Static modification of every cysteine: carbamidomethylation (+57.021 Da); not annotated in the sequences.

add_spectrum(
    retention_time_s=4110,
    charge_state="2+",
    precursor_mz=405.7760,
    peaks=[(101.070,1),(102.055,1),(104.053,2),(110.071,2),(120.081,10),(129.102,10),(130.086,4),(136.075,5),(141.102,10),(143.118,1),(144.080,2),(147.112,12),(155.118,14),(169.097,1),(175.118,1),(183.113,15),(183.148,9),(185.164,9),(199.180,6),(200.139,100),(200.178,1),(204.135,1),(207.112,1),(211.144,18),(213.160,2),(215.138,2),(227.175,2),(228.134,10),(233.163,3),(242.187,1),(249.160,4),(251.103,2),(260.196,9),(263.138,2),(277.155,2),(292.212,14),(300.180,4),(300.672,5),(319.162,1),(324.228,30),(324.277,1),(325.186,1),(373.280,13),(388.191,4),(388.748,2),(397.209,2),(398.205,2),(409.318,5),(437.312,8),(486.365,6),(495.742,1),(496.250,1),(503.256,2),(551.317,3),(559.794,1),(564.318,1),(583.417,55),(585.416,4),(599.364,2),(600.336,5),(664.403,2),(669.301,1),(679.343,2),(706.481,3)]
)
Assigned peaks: 147.112 y(1) +K | 260.196 y(2) +I | 373.280 y(3) +L | 486.365 y(4) +I | 583.417 y(5) +P | 292.212 y(5)++ | 228.134 b(2) +NI | 325.186 b(3) +P | 129.102 y(1)-H2O | 130.086 y(1)-NH3 | 242.187 y(2)-H2O | 200.139 a(2) | 183.148 IP-CO internal | 199.180 IL-CO internal | 211.144 IP internal | 227.175 IL internal | 324.228 IPI internal | 437.312 IPIL internal
Suggested sequence: NIPILIK (more likely than not); alternatively NIPIIIK (less likely); alternatively NLPLLLK (less likely)

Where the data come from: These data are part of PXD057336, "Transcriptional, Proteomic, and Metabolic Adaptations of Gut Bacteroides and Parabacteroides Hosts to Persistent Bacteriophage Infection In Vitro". Digestion protease: trypsin. Peptides were fragmented with HCD and the spectra were recorded on Orbitrap Exploris 480.